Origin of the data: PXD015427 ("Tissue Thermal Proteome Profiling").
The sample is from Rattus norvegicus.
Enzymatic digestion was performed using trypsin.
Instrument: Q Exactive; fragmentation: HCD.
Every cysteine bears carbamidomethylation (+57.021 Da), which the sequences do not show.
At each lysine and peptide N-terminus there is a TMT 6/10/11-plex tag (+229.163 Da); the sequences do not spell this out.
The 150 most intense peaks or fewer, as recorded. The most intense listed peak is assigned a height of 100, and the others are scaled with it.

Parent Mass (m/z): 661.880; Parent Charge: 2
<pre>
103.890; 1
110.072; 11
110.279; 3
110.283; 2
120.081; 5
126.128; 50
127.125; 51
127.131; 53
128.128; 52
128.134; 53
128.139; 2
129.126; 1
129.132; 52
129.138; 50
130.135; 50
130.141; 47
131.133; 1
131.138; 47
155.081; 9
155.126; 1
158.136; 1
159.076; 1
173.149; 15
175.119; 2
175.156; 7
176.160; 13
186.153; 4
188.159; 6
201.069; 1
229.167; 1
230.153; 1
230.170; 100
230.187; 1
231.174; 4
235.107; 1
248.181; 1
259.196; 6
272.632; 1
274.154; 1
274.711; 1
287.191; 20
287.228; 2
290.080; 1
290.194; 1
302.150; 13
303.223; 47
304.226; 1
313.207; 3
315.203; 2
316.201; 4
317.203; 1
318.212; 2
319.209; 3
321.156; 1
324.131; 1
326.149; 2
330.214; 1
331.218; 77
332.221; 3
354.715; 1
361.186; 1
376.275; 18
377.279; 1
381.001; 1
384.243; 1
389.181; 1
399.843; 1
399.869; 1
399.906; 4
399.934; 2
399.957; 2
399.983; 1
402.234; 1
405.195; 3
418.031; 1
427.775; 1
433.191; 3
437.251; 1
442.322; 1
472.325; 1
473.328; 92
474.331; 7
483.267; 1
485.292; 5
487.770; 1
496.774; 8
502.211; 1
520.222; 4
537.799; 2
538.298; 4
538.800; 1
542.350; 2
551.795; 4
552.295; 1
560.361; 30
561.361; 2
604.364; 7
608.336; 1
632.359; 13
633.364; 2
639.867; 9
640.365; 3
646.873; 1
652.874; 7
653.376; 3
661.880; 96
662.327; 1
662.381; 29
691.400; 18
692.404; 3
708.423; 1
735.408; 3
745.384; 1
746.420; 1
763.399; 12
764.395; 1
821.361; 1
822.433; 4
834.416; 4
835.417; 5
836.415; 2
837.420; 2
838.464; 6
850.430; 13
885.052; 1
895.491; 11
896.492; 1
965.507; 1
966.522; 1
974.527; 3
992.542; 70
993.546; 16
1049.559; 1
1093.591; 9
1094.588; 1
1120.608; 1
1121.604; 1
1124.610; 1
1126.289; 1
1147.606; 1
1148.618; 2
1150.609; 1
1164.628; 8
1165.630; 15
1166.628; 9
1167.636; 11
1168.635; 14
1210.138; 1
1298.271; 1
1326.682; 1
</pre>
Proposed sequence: TPGFMSPK
Assignment confidence: 0.99
Runners-up: n/a
Modifications: only the fixed ones; Monoisotopic mass: 1321.7470 Da; Explained intensity: 82%; Backbone bonds with an ion: 7 of 7; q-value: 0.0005; Species: Rattus norvegicus; Order not shown by the fragments: none
What each peak is:
376.275: y1
473.328: y2
560.361: y3
691.400: y4
838.464: y5
895.491: y6
992.542: y7
496.774: y7^2
331.218: b1
485.292: b3
632.359: b4
763.399: b5
850.430: b6
542.350: y3-18
974.527: y7-18
487.770: y7-18^2
745.384: b5-18
303.223: a1
604.364: a4
735.408: a5
822.433: a6
652.874: prec-18^2
661.880: prec^2
155.081: int(PG)
302.150: int(PGF)
433.191: int(PGFM)
520.222: int(PGFMS)
120.081: immonium F
230.170: cleaved tag
126.128: reporter
127.125: reporter
127.131: reporter
128.128: reporter
128.134: reporter
128.139: reporter
129.126: reporter
129.132: reporter
129.138: reporter
130.135: reporter
130.141: reporter
131.133: reporter
131.138: reporter
231.174: cleaved tag isotope
304.226: a1 isotope
332.221: b1 isotope
377.279: y1 isotope
474.331: y2 isotope
561.361: y3 isotope
633.364: b4 isotope
653.376: prec-18^2 isotope
662.381: prec^2 isotope
692.404: y4 isotope
896.492: y6 isotope
993.546: y7 isotope